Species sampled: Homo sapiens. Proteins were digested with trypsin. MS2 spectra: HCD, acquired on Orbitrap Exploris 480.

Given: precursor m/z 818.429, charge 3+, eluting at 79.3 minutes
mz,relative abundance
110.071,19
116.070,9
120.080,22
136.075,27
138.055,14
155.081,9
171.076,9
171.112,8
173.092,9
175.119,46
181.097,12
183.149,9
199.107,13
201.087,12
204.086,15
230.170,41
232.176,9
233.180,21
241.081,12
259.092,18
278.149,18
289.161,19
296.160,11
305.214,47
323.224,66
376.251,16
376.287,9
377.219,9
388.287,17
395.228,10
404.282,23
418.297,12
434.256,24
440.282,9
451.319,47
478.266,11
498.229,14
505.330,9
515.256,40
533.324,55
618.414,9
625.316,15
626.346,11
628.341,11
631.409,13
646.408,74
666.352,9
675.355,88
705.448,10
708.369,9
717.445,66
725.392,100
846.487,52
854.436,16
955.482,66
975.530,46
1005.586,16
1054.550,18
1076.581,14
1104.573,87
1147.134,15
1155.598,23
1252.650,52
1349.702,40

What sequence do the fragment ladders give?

Given a precursor m/z of 818.429 and a charge of 3+, the neutral mass equals 2452.265 Da.

Reading from the C-terminal end, the y series starts at water plus a proton (19.018):
y1 175.119: +156.101 = R
y2 289.161: +114.042 = N
y4 515.256: +226.095 = maybe E + P; order not shown
y5 628.341: +113.085 = L/I
y6 725.392: +97.051 = P
y7 854.436: +129.044 = E
y8 955.482: +101.046 = T
y9 1054.550: +99.068 = V
y10 1155.598: +101.048 = T
y11 1252.650: +97.052 = P
y12 1349.702: +97.052 = P
Mass difference, last y ion to MH+: 1103.57 = residues left unassigned

b series (read from the N-terminus; start 1.007, a proton):
b1 434.256: +433.249 = E with the terminal +304.21
b2 533.324: +99.068 = V
b3 646.408: +113.084 = L/I
b4 717.445: +71.037 = A
b5 846.487: +129.042 = E
b6 975.530: +129.043 = E
b7 1104.573: +129.043 = E

Together the steps give (tmtpro)-EVLAEEEPPTVTEPL<gap 226.095>NR, with each open stretch written as its mass. Each L may be isoleucine.

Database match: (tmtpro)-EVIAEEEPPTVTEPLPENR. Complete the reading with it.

226.095: PE, 226.095 by calculation
Peptide mass: 2452.266 Da (calculated).

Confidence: 0.99
Identified fragments: 171.112 int PT-28 | 173.092 int AE-28 | 175.119 y1 | 181.097 int PT-18 | 199.107 int PT | 201.087 int AE | 241.081 int EE-18 | 259.092 int EE | 278.149 int PPT-18 | 289.161 y2 | 296.160 int PPT | 305.214 cleaved tag | 395.228 int PPTV | 434.256 b1 | 498.229 y4-17 | 505.330 a2 | 515.256 y4 | 533.324 b2 | 618.414 a3 | 625.316 int PPTVTE | 628.341 y5 | 646.408 b3 | 666.352 y12-18^2 | 675.355 y12^2 | 708.369 y6-17 | 717.445 b4 | 725.392 y6 | 846.487 b5 | 854.436 y7 | 955.482 y8 | 975.530 b6 | 1054.550 y9 | 1076.581 a7 | 1104.573 b7 | 1155.598 y10 | 1252.650 y11 | 1349.702 y12